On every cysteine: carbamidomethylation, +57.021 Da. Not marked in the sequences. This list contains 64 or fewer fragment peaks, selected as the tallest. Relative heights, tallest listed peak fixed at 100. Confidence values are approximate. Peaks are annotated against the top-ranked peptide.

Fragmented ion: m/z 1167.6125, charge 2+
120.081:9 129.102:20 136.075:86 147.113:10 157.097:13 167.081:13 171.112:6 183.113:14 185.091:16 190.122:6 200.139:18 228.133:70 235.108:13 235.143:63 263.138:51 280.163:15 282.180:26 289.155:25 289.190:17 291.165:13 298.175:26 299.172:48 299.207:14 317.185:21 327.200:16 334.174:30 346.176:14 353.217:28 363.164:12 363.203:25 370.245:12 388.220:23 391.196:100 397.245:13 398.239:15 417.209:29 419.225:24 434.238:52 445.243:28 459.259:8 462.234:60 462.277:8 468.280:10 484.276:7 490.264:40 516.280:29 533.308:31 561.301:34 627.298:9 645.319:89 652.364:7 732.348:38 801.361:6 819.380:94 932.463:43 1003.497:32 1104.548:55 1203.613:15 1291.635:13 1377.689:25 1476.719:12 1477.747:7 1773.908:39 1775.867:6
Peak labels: y1 147.113 | y3 291.165 | y4 419.225 | y6 645.319 | y7 732.348 | y8 819.380 | y9 932.463 | y10 1003.497 | y11 1104.548 | y12 1203.613 | y14 1377.689 | y18 1773.908 | b2 263.138 | b3 334.174 | b4 391.196 | b5 490.264 | b6 561.301 | y1-H2O 129.102 | y8-H2O 801.361 | a2 235.143 | a4 363.203 | a6 533.308 | int(GV) 157.097 | int(PS-H2O) 167.081 | int(VA) 171.112 | int(PS) 185.091 | int(VAG) 228.133 | int(PSL-H2O) 280.163 | int(PSL) 298.175 | int(AGVA) 299.172 | int(VAGV) 327.200 | int(PSLV) 397.245 | int(PSLVS) 484.276 | Imm-Y 136.075
ID: YVAGVAPSLVSSVTAISSPEQGSK
Chance of being right: 99%
Modified residues: none
Theoretical neutral mass: 2333.2115 Da
Mass error: -0.4 ppm
Observed mass: 2333.210 Da

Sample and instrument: The protease used was trypsin. The peptides were measured on Q Exactive. Note that fragments of known charge are reported as if singly charged.